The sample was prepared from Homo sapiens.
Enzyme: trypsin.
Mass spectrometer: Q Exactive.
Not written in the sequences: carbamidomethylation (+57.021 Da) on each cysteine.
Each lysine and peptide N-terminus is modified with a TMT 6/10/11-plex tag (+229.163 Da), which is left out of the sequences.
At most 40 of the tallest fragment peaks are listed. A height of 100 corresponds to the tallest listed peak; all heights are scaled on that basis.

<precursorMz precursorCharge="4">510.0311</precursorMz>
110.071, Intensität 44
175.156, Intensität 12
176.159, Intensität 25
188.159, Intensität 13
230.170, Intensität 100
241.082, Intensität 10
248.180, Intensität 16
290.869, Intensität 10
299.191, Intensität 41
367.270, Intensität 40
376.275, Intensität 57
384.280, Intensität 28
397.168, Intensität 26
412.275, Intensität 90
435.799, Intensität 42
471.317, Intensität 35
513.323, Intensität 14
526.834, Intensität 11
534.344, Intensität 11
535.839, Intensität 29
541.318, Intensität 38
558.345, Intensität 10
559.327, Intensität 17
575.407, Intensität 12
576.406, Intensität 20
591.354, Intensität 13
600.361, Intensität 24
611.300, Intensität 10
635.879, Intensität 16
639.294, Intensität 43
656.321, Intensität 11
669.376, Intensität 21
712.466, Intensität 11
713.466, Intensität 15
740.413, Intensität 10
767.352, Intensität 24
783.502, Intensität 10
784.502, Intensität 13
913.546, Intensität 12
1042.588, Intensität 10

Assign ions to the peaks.
376.275	y1
367.270	y2²⁺
435.799	y3²⁺
290.869	y3³⁺
471.317	y4²⁺
535.839	y5²⁺
600.361	y6²⁺
635.879	y7²⁺
397.168	b1
639.294	b3
767.352	b4
526.834	y5-H2O²⁺
591.354	y6-H2O²⁺
412.275	b2-H3PO4
541.318	b3-H3PO4
669.376	b4-H3PO4
740.413	b5-H3PO4
611.300	a3
110.071	H immonium
230.170	intact tag

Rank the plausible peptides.
S[Phospho]IEQAEEAHKK
Estimated confidence: 0.99
Lower-ranked matches: none close

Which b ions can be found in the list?
b1, b3 and b4.